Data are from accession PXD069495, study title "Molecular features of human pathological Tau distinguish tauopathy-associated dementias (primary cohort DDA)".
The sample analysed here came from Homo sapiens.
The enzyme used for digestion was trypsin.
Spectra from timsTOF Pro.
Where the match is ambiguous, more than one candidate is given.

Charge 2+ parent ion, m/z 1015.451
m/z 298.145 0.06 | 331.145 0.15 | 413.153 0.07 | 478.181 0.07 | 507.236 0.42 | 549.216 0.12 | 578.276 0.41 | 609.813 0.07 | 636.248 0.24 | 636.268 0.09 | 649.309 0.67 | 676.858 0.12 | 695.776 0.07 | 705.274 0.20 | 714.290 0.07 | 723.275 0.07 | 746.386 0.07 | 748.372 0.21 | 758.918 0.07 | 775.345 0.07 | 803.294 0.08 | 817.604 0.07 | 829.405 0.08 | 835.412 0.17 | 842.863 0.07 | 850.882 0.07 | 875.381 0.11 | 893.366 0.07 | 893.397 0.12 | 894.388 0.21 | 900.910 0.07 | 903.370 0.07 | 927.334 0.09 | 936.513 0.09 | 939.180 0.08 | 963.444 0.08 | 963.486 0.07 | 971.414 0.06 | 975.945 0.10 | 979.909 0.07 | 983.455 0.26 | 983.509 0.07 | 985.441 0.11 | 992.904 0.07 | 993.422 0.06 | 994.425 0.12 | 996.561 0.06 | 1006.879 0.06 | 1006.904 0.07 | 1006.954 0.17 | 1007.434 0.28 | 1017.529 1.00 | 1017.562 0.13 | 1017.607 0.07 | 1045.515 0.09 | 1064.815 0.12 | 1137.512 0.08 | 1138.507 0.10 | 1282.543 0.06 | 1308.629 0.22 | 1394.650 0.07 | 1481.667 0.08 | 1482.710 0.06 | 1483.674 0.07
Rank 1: C[Propionamide]GVM[Oxidation]ASSGLC[Propionamide]QSVAASC[Propionamide]AR
Posterior probability: 0.99
Modified residues: propionamide on C1, oxidation on M4, propionamide on C10 and propionamide on C17 | Elemental formula: C78H136N26O29S4 | Explained intensity: 44% | Cleavages seen: 12 of 18 | Organism: Homo sapiens | Measured neutral mass: 2028.887 Da | Order not shown by the fragments: C1-V3, G8-L9, S16-R19
Assigned peaks:
m/z 298.145 0.06 = ? | 331.145 0.15 = b3 | 413.153 0.07 = ? | 478.181 0.07 = b4 | 507.236 0.42 = y4 | 549.216 0.12 = b5 | 578.276 0.41 = y5 | 609.813 0.07 = ? | 636.248 0.24 = b6 | 636.268 0.09 = ? | 649.309 0.67 = y6 | 676.858 0.12 = ? | 695.776 0.07 = ? | 705.274 0.20 = b7-H2O | 714.290 0.07 = ? | 723.275 0.07 = b7 | 746.386 0.07 = ? | 748.372 0.21 = y7 | 758.918 0.07 = ? | 775.345 0.07 = ? | 803.294 0.08 = ? | 817.604 0.07 = ? | 829.405 0.08 = ? | 835.412 0.17 = y8 | 842.863 0.07 = ? | 850.882 0.07 = ? | 875.381 0.11 = b9-H2O | 893.366 0.07 = ? | 893.397 0.12 = b9 | 894.388 0.21 = ? | 900.910 0.07 = ? | 903.370 0.07 = ? | 927.334 0.09 = ? | 936.513 0.09 = ? | 939.180 0.08 = ? | 963.444 0.08 = ? | 963.486 0.07 = y9 | 971.414 0.06 = ? | 975.945 0.10 = ? | 979.909 0.07 = ? | 983.455 0.26 = prec-CH4SO++ | 983.509 0.07 = ? | 985.441 0.11 = ? | 992.904 0.07 = ? | 993.422 0.06 = ? | 994.425 0.12 = ? | 996.561 0.06 = ? | 1006.879 0.06 = ? | 1006.904 0.07 = ? | 1006.954 0.17 = prec-NH3++ | 1007.434 0.28 = ? | 1017.529 1.00 = ? | 1017.562 0.13 = ? | 1017.607 0.07 = ? | 1045.515 0.09 = ? | 1064.815 0.12 = ? | 1137.512 0.08 = y10 | 1138.507 0.10 = y10 isotope | 1282.543 0.06 = b12 | 1308.629 0.22 = ? | 1394.650 0.07 = y13 | 1481.667 0.08 = y14 | 1482.710 0.06 = ? | 1483.674 0.07 = ?